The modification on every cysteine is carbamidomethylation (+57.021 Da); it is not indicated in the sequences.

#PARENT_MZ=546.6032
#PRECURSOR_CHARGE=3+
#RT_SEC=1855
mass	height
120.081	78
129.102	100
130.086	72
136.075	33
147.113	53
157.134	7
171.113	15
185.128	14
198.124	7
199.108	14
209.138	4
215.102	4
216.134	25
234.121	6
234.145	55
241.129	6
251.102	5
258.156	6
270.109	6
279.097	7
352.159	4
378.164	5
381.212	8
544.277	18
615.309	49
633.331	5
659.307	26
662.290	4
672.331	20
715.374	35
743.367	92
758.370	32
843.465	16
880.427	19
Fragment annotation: y1 at 147.113; y2 at 234.145; y3 at 381.212; y4 at 544.277; y5 at 659.307; y6 at 758.370; b2 at 258.156; b5 at 615.309; b6 at 672.331; b7 at 743.367; b8 at 880.427; y1-H2O at 129.102; y1-NH3 at 130.086; y2-H2O at 216.134; b2-NH3 at 241.129; a7 at 715.374; internal-VD at 215.102; internal-DY-CO at 251.102; internal-DY at 279.097; internal-HVD at 352.159; internal-VDY at 378.164; imm F at 120.081; imm Y at 136.075
Candidate: TRELDGAHVDYFSK [secure, 99%]
PTMs: none; Formula: C72H108N20O24; Calculated monoisotopic mass: 1636.7845 Da; Bond coverage: 10 of 13; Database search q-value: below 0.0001

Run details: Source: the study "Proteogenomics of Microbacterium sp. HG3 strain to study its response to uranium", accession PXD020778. Taxonomy: Microbacterium sp. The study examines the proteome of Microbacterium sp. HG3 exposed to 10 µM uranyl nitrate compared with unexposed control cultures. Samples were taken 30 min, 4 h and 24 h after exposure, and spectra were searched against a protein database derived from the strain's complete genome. Sample conditions: strain: HG3. The peptides result from digestion with trypsin. MS instrument: Q Exactive HF.